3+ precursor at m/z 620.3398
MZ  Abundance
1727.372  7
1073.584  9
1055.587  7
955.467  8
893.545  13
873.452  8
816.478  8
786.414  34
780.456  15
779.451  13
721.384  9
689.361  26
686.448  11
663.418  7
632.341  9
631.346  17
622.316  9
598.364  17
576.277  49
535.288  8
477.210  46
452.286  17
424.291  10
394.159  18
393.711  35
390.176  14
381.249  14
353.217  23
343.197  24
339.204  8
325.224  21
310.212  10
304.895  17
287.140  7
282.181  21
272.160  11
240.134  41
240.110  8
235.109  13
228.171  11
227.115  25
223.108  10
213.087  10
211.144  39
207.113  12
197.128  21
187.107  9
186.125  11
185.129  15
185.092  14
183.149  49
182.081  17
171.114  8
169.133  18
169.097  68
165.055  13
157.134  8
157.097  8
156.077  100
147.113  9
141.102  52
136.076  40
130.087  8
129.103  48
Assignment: APAIVKTSFASPLVSYAH 99%
PTMs: none
Calculated mass: 1857.9989 Da
Backbone bonds with an ion: 12 of 17
Order not shown by the fragments: A1-P2, K6-A10
Fragment assignments: 156.077 is y1, 227.115 is y2, 390.176 is y3, 477.210 is y4, 576.277 is y5, 689.361 is y6, 786.414 is y7, 393.711 is y7^2, 873.452 is y8, 169.097 is b2, 240.134 is b3, 353.217 is b4, 452.286 is b5, 282.181 is b6-17^2, 663.418 is b7-18, 1055.587 is b11-18, 141.102 is a2, 325.224 is a4, 424.291 is a5, 157.097 is internal SP-28, 157.134 is internal AI-28, 183.149 is internal PL-28, 185.092 is internal SP, 185.129 is internal AI, 187.107 is internal VS, 207.113 is internal SF-28, 211.144 is internal PL, 228.171 is internal VK, 235.109 is internal SF, 310.212 is internal PLV, 381.249 is internal PAIV, 631.346 is internal PLVSYA, 136.076 is imm. Y

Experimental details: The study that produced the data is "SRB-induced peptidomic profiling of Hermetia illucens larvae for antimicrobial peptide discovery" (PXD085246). The biological source of the sample is Hermetia illucens. Sample conditions: material: whole larvae; time: fifth-instar larvae, 24 h after challenge; treatment: untreated control; extract: 8 M urea lysate, ultrafiltration filtrate (peptides). The spectra come from peptides that were not subjected to protease digestion. The fragmentation method was HCD, and the measurements were made on Q Exactive HF-X.